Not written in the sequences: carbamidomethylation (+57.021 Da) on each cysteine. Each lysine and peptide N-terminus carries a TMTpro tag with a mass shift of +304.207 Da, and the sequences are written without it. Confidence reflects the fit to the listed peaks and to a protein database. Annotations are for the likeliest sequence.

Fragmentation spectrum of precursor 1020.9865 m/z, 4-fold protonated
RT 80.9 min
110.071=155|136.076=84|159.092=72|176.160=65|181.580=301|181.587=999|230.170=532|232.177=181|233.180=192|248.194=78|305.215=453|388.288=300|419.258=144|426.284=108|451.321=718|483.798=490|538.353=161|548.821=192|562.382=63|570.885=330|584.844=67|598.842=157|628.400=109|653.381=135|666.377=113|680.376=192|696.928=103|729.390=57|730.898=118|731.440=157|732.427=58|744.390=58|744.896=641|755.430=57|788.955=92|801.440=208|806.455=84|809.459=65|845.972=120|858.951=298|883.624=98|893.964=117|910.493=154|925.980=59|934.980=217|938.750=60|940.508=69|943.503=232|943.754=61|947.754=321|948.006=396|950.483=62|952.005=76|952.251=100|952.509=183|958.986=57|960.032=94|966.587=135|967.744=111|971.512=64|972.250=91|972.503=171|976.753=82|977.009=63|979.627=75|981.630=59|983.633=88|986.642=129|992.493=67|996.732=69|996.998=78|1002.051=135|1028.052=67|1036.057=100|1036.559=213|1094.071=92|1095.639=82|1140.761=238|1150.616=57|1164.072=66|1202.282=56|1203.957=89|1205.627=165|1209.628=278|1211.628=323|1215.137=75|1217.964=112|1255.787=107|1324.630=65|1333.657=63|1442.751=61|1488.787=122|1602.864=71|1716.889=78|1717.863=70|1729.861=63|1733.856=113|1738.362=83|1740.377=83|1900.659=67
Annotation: [(451.321, "y1+"), (883.624, "y2+"), (1140.761, "y5+"), (570.885, "y5++"), (1255.787, "y6+"), (628.400, "y6++"), (696.928, "y7++"), (419.258, "b1+"), (426.284, "b2++"), (966.587, "b3+"), (483.798, "b3++"), (1095.639, "b4+"), (598.842, "b5++"), (680.376, "b6++"), (1488.787, "b7+"), (744.896, "b7++"), (801.440, "b8++"), (1716.889, "b9+"), (858.951, "b9++"), (731.440, "y8-H3PO4++"), (788.955, "y9-H3PO4++"), (845.972, "y10-H3PO4++"), (910.493, "y11-H3PO4++"), (950.483, "y11-H2O++"), (960.032, "y12-H3PO4++"), (110.071, "H immonium"), (136.076, "Y immonium"), (305.215, "cleaved tag")]
Plausible peptides:
1. NKDETYEIDS(+79.97)T(+79.97)VENDS(+79.97)HDGSLKK | 98%
Calculated mass: 4079.9161 Da | Precursor error: +0.2 ppm | Intensity explained: 37% | Bonds covered: 14 of 22 | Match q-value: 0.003 | Protein match: Pre-mRNA-processing-splicing factor 8, putative (PF3D7_0405400, Q8I1X5) | Protein's organism: Plasmodium falciparum | Stretches of unproven order: S10-S16, G19-L21

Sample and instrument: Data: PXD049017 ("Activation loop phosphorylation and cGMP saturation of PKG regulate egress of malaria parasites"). Biological source: Plasmodium falciparum 3D7. The study examines how stimulation loop phosphorylation (T695) and cGMP binding regulate the Plasmodium falciparum cGMP-dependent protein kinase PKG during egress. Schizonts from a PKG-GFP control line and rapamycin-treated T695A and T695E mutant lines were synchronised with compound 2, released for 15 minutes, and profiled by TMTpro 18-plex phosphoproteomics. All conditions are mixed in each run. Digestion enzyme: trypsin. Run on Orbitrap Eclipse, fragmented with HCD.